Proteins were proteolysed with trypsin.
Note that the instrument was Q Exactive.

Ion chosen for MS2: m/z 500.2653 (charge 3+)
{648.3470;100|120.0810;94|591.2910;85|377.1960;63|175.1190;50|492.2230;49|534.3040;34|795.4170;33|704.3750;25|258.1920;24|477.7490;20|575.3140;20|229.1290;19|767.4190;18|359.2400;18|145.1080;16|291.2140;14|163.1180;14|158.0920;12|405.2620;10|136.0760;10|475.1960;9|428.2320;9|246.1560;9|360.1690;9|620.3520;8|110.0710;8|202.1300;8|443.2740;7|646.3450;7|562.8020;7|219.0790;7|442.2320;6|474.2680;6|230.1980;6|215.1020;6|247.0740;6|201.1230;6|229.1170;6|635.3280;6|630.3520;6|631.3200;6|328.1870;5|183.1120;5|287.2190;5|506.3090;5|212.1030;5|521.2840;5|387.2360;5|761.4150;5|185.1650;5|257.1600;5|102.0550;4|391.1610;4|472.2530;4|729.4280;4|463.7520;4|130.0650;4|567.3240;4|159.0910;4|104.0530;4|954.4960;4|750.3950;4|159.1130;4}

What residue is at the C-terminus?
That is arginine (R).

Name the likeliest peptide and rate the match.
[iTRAQ4plex]-LFENFLVDMAR 99%

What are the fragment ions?
648.3470 b4 | 120.0810 F immonium | 591.2910 y5 | 377.1960 y3 | 175.1190 y1 | 492.2230 y4 | 534.3040 b3 | 795.4170 b5 | 704.3750 y6 | 258.1920 b1 | 229.1290 y2-17 | 767.4190 a5 | 145.1080 whole tag | 158.0920 y1-17 | 405.2620 b2 | 475.1960 y4-17 | 246.1560 y2 | 360.1690 y3-17 | 620.3520 a4 | 219.0790 internal-DM-28 | 474.2680 internal-NFLV | 230.1980 a1 | 215.1020 internal-VD | 247.0740 internal-DM | 631.3200 b4-17 | 328.1870 internal-LVD | 506.3090 a3 | 102.0550 E immonium | 391.1610 internal-FEN | 104.0530 M immonium